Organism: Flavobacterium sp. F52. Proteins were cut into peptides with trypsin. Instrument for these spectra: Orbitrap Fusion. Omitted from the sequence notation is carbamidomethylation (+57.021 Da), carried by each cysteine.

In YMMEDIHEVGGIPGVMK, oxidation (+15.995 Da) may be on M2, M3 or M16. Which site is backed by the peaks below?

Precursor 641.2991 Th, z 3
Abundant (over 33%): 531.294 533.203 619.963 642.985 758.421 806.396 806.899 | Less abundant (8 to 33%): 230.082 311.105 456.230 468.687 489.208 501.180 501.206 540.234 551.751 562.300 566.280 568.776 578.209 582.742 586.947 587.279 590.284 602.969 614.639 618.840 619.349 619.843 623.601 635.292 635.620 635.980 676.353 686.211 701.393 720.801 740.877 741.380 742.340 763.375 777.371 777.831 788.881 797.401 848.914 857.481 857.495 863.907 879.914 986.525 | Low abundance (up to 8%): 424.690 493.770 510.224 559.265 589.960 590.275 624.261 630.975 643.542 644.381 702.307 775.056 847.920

The modified residue is M2: YM[+15.9949]MEDIHEVGGIPGVMK. The fragment evidence, b2 at 311.105 and y15^2+ at 806.396, agrees with M2 but not with M3. A fit to y5 at 531.294, b8^2+ at 533.203 and y15^2+ at 806.396 is obtained with M2 and not with M16.

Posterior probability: 99%
Fragment assignments:
- y5, 531.29
- y6, 644.38
- y7, 701.39
- y8, 758.42
- y9, 857.50
- y10, 986.53
- y10^2+, 493.77
- y11^2+, 562.30
- y12^2+, 618.84
- y13^2+, 676.35
- y14^2+, 740.88
- y15^2+, 806.40
- y16^2+, 879.91
- y16^3+, 586.95
- b2, 311.11
- b5, 686.21
- b7^2+, 468.69
- b8^2+, 533.20
- b9^2+, 582.74
- y15-H2O^2+, 797.40
- y16-CH4SO^2+, 847.92
- precursor-CH4SO^3+, 619.96
- precursor-H2O^3+, 635.29
- precursor-NH3^3+, 635.62
- y14^2+ iso1, 741.38
- y15^2+ iso1, 806.90